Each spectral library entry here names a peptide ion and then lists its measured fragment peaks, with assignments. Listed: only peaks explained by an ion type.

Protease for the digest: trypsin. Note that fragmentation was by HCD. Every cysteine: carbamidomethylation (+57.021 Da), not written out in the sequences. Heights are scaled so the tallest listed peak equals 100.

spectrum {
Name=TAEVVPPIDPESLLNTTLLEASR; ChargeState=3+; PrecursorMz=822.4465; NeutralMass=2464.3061
| MZ | Intensity | label |
| ----- | ----- | ----- |
| 145.0968 | 8 | a2 |
| 173.0920 | 21 | b2 |
| 175.1192 | 4 | y1 |
| 201.1224 | 9 | internal-SL |
| 229.1185 | 9 | internal-EV |
| 300.1559 | 4 | internal-AEV |
| 302.1342 | 44 | b3 |
| 308.1956 | 4 | internal-PPI |
| 326.1708 | 8 | internal-PID |
| 333.1866 | 10 | y3 |
| 373.2098 | 13 | a4 |
| 383.1912 | 10 | b4-H2O |
| 401.2027 | 61 | b4 |
| 423.2240 | 48 | internal-PPID |
| 462.2311 | 15 | y4 |
| 472.2751 | 11 | a5 |
| 482.2604 | 12 | b5-H2O |
| 500.2730 | 21 | b5 |
| 575.3167 | 18 | y5 |
| 688.3981 | 11 | y6 |
| 789.4478 | 18 | y7 |
| 890.4889 | 12 | y8 |
| 974.5187 | 22 | y18-H2O²⁺ |
| 983.5309 | 100 | y18²⁺ |
| 987.5027 | 4 | y9-NH3 |
| 1004.5406 | 39 | y9 |
| 1117.6185 | 16 | y10 |
| 1217.6072 | 4 | b12-H2O |
| 1543.8341 | 23 | y14 |
}
Estimated confidence: 99%

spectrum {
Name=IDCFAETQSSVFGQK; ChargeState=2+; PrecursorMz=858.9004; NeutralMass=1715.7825
| MZ | Intensity | label |
| ----- | ----- | ----- |
| 120.0811 | 77 | Imm-F |
| 129.1026 | 100 | y1-H2O |
| 130.0855 | 16 | y1-NH3 |
| 133.0427 | 50 | Imm-C(cam) |
| 147.1127 | 64 | y1 |
| 201.1237 | 53 | a2 |
| 229.1159 | 36 | b2 |
| 315.1638 | 28 | y3-NH3 |
| 332.1896 | 25 | y3 |
| 389.1472 | 68 | b3 |
| 479.2647 | 51 | y4 |
| 494.1677 | 16 | internal-DCFA |
| 665.3535 | 28 | y6 |
| 752.3945 | 49 | y7 |
| 849.8886 | 46 | precursor-H2O²⁺ |
| 981.5008 | 74 | y9 |
| 1110.5471 | 84 | y10 |
| 1181.5842 | 83 | y11 |
}
Estimated confidence: 99%

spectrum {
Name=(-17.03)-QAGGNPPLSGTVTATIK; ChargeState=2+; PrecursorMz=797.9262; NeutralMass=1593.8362
| MZ | Intensity | label |
| ----- | ----- | ----- |
| 129.1020 | 7 | y1-H2O |
| 130.0864 | 3 | y1-NH3 |
| 147.1126 | 7 | y1 |
| 172.0715 | 3 | internal-GN |
| 173.1278 | 2 | internal-LS-CO |
| 183.0757 | 2 | b2 |
| 183.1485 | 2 | internal-PL-CO |
| 201.1232 | 3 | internal-LS |
| 211.1439 | 2 | internal-PL |
| 212.1023 | 3 | a3 |
| 215.1384 | 2 | internal-TI |
| 229.0928 | 18 | internal-GGN |
| 240.0972 | 2 | b3 |
| 260.1964 | 3 | y2 |
| 269.1233 | 3 | a4 |
| 297.1184 | 5 | b4 |
| 308.1960 | 6 | internal-PPL |
| 361.2442 | 4 | y3 |
| 383.1673 | 2 | a5 |
| 393.1522 | 2 | b5-H2O |
| 395.2285 | 4 | internal-PPLS |
| 411.1614 | 16 | b5 |
| 432.2812 | 2 | y4 |
| 508.2110 | 3 | b6 |
| 533.3287 | 5 | y5 |
| 535.3120 | 2 | y11-H2O²⁺ |
| 544.3225 | 7 | y11²⁺ |
| 583.8426 | 6 | y12-H2O²⁺ |
| 592.8470 | 100 | y12²⁺ |
| 789.4127 | 3 | precursor-NH3²⁺ |
| 790.4680 | 11 | y8 |
| 877.4991 | 14 | y9 |
| 990.5848 | 4 | y10 |
| 1087.6359 | 24 | y11 |
| 1166.6848 | 2 | y12-H2O |
| 1184.6877 | 31 | y12 |
}
Estimated confidence: 99%

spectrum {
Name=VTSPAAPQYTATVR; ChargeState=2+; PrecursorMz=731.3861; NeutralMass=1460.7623
| MZ | Intensity | label |
| ----- | ----- | ----- |
| 136.0757 | 2 | Imm-Y |
| 141.1018 | 4 | internal-PA-CO |
| 157.0971 | 2 | internal-SP-CO |
| 169.0969 | 13 | internal-PA |
| 173.1282 | 5 | a2 |
| 175.1186 | 9 | y1 |
| 183.1124 | 9 | b2-H2O |
| 185.0920 | 4 | internal-SP |
| 201.1227 | 4 | b2 |
| 226.1181 | 4 | internal-PQ |
| 238.1181 | 8 | internal-SPA-H2O |
| 240.1338 | 19 | internal-PAA |
| 256.1287 | 12 | internal-SPA |
| 270.1453 | 8 | b3-H2O |
| 327.1656 | 11 | internal-SPAA |
| 368.1921 | 2 | internal-AAPQ |
| 385.2084 | 2 | b4 |
| 446.2744 | 2 | y4 |
| 468.2492 | 22 | y8²⁺ |
| 503.7678 | 7 | y9²⁺ |
| 509.2715 | 4 | b6-H2O |
| 527.2814 | 3 | b6 |
| 547.3202 | 5 | y5 |
| 587.8127 | 20 | y11²⁺ |
| 622.3191 | 2 | y12-H2O²⁺ |
| 631.3299 | 4 | y12²⁺ |
| 710.3835 | 7 | y6 |
| 838.4404 | 4 | y7 |
| 935.4932 | 100 | y8 |
| 1006.5298 | 20 | y9 |
| 1077.5665 | 9 | y10 |
| 1174.6191 | 16 | y11 |
| 1261.6503 | 7 | y12 |
}
Estimated confidence: 99%